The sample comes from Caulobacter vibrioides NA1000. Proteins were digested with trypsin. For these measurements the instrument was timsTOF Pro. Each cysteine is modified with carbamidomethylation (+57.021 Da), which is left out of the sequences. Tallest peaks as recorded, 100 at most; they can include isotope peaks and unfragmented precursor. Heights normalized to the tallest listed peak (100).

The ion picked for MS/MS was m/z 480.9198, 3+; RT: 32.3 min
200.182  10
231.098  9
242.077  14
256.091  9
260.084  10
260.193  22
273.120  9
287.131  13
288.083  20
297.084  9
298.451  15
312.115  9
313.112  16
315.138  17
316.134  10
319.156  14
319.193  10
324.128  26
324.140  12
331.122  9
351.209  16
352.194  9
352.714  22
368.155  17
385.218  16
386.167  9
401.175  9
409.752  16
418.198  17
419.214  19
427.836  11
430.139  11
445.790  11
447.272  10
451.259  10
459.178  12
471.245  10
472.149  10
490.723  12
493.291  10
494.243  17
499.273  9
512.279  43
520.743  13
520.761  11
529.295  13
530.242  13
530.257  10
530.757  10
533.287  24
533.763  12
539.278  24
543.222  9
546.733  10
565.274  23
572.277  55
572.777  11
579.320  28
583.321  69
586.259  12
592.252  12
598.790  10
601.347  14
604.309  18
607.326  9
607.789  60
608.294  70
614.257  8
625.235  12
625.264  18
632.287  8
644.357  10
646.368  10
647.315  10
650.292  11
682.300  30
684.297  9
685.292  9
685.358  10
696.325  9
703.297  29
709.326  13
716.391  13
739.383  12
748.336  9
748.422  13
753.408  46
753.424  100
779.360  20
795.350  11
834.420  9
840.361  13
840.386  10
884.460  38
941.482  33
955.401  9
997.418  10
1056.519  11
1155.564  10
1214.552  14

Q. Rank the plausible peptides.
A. LLASDGMGLAHDLK (confidence 99%)

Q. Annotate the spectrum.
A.
753.424  y7
608.294  y12++ isotope
583.321  y5
607.789  y12++
572.277  y11++
512.279  y4
884.460  y8
941.482  y9
324.128  internal-AHD
539.278  b6-H2O
260.193  y2
242.077  internal-SDG-H2O
533.763  b11++
572.777  y11++ isotope
1056.519  y10
471.245  y9++
260.084  internal-SDG
598.790  y12-H2O++
331.122  internal-ASDG

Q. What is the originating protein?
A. Orotidine 5'-phosphate decarboxylase (pyrF, B8GXJ5), residues 39 to 52.

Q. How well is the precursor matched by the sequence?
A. Calculation gives m/z 480.9220, hence an error of -4.6 ppm.

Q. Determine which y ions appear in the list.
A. y2, y4, y5, y7, y8, y9, y10, y11 and y12.